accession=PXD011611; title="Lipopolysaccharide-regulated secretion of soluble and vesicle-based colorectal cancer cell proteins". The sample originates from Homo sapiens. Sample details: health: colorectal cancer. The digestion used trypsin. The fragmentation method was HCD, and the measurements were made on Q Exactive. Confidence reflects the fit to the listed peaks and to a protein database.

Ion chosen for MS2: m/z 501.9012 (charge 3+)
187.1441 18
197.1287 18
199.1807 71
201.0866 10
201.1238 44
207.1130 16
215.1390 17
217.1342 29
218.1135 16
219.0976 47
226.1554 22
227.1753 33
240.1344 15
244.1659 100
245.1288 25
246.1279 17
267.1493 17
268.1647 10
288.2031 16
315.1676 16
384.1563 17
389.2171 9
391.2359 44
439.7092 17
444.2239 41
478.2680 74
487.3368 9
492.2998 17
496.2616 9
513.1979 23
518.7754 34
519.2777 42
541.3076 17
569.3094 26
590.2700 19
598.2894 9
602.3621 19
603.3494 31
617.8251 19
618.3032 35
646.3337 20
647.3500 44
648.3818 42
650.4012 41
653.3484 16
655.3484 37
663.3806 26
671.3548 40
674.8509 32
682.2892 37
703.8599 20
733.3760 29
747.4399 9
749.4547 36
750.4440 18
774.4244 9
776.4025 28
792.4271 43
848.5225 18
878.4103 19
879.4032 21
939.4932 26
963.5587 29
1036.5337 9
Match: YGYEIPVDM[Oxidation]LC[Carbamidomethyl]K
Match confidence: 90%
Runners-up: none
Modified residues: oxidation on M9 and carbamidomethylation on C11
Precursor mass error: +2.1 ppm
Share of listed intensity explained: 7%
Bond coverage: 4 of 11
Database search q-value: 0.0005
Protein: Proteasome subunit alpha type-6 (PSMA6, P60900)
Taxon: Homo sapiens
Precursor neutral mass: 1502.682 Da
Residues the ladder does not order: Y1-Y3, P6-V7, D8-K12
Assignments: 682.2892 (y5); 878.4103 (y7); 439.7092 (y7²⁺); 384.1563 (b3); 513.1979 (b4)